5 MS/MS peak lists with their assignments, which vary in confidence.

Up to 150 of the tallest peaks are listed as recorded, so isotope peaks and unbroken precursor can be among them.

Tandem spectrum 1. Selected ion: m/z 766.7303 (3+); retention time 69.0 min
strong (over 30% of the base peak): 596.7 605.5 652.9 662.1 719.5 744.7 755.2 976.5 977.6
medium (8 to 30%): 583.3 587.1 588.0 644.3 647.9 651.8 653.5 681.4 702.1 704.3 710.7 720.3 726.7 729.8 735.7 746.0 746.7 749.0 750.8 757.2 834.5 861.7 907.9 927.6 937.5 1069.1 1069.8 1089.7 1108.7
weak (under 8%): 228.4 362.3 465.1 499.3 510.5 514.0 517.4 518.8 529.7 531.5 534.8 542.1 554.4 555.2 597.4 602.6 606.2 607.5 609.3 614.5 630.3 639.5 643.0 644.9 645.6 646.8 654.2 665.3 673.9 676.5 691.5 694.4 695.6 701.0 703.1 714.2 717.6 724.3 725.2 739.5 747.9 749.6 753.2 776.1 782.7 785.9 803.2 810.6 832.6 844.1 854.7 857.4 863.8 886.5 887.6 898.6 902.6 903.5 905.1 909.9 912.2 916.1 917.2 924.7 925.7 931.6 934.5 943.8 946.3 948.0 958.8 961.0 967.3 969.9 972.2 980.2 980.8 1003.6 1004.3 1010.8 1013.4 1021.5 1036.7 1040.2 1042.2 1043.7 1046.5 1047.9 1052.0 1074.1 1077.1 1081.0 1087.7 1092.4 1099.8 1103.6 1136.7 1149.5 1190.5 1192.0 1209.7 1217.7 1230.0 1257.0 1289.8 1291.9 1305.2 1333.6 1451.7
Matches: no confident match

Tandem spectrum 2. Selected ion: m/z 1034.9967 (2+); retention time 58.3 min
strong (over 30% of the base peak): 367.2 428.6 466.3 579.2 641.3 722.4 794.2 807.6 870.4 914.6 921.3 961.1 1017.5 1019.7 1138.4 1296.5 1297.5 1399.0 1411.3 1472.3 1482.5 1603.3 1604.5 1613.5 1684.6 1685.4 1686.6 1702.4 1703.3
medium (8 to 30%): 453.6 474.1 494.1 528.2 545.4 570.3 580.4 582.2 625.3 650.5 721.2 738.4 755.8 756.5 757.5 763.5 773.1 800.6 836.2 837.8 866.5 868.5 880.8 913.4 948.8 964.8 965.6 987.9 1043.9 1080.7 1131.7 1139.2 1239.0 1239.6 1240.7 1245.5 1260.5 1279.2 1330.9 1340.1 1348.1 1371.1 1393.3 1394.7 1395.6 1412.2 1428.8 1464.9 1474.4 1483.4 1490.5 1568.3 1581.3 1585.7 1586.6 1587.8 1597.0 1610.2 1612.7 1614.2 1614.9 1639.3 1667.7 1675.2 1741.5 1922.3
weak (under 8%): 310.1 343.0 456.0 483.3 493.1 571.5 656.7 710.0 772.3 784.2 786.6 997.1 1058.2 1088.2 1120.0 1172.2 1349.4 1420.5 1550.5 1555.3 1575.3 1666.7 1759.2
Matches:
- IDNLMADGTC[+71.0371]QDAAIVGYK (90%)
Taxon: Homo sapiens
Assignments:
310.1	y2
367.2	y3
466.3	y4
579.2	y5
721.2	y7
836.2	y8
1138.4	y10
1239.6	y11
1296.5	y12
1411.3	y13
1482.5	y14
1613.5	y15
807.6	y15^2
921.3	y17^2
343.0	b3
456.0	b4
773.1	b7
1490.5	b14
1603.3	b15
1702.4	b16
1088.2	b10-NH3
1472.3	b14-H2O
1684.6	b16-H2O
1741.5	b17-H2O
1240.7	y11 13C
1297.5	y12 13C
1412.2	y13 13C
1483.4	y14 13C
1604.5	b15 13C
1703.3	b16 13C

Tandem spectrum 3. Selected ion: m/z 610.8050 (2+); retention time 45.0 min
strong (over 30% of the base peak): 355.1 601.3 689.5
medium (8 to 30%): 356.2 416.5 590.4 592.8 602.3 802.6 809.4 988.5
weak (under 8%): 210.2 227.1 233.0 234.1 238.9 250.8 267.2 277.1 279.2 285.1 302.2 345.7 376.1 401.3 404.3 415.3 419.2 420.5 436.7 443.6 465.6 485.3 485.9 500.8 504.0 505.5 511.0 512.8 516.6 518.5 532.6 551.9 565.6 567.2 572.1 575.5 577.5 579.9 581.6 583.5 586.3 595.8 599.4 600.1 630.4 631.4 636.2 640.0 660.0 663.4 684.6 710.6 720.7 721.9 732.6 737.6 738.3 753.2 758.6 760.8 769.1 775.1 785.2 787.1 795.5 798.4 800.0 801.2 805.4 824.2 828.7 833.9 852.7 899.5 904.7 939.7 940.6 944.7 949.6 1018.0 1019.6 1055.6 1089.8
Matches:
- MTSVLVC[+71.0371]PDGK (50%)
- anything else (50%)
Assignments:
416.5	y4
590.4	y5
689.5	y6
802.6	y7
988.5	y9
1089.8	y10
532.6	b5
631.4	b6

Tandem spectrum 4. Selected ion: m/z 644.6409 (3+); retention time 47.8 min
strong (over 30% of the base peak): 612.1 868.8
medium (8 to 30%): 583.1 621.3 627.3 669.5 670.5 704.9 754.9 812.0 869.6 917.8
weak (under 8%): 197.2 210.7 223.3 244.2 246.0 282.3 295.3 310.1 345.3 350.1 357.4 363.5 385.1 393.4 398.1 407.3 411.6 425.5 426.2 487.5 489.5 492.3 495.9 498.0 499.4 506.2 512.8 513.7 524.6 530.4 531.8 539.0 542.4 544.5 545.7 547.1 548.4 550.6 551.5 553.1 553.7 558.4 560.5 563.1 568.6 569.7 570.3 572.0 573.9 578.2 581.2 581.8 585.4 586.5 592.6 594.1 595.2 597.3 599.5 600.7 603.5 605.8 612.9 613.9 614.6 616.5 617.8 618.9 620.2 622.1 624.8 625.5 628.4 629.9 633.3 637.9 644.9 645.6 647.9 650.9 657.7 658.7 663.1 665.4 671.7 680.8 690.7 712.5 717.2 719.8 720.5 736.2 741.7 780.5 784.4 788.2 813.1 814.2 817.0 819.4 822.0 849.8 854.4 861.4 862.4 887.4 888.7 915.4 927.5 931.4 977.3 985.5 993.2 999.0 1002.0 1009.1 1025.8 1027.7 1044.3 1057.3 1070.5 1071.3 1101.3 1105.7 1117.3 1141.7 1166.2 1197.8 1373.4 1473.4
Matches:
- ASSEEDDHN(deam)RVLSKGMR (45%)
- ASSEEDDHNRVLSKGMR at M+1 (10%)
- anything else (45%)
A deamidated peptide is hard to tell from a heavier isotope of the unmodified one.
Assignments for the first candidate:
612.1	b11-H2O^2
621.3	b11^2 or y16^3

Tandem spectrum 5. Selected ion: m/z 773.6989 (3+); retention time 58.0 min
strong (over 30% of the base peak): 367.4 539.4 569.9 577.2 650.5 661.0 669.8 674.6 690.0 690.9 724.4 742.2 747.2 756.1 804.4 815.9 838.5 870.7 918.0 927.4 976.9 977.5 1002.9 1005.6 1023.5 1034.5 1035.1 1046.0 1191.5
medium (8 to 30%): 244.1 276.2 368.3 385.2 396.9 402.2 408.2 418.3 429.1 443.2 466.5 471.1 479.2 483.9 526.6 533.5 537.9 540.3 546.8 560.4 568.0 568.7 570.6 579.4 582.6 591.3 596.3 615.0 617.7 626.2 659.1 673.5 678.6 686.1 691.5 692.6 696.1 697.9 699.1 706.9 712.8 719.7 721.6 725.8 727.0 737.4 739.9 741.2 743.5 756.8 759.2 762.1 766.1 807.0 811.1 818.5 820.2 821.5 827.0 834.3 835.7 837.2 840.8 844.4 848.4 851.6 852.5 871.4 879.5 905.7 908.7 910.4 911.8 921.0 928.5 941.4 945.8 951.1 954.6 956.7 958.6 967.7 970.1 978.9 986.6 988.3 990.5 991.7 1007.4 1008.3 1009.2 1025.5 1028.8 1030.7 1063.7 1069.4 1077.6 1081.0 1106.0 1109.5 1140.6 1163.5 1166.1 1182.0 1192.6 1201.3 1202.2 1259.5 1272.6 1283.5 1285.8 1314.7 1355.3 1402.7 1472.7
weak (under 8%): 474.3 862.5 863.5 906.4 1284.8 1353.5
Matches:
- AYIDNLM[+15.9949]ADGTC[+71.0371]QDAAIVGYK (90%)
Taxon: Homo sapiens
Assignments:
367.4	y3
466.5	y4
579.4	y5
650.5	y6
721.6	y7
569.9	y10^2
986.6	y18^2
577.2	b5
1023.5	b9
591.3	b11^2
678.6	b12^2
870.7	b16^2
927.4	b17^2
976.9	b18^2
1005.6	b19^2
742.2	y14^2 or b13^2

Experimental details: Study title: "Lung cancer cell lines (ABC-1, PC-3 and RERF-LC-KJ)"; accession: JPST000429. Organism: Homo sapiens. The digestion used trypsin. Recorded with CID fragmentation (instrument: LTQ Orbitrap). The fragment scans are low resolution (about ±0.5 m/z).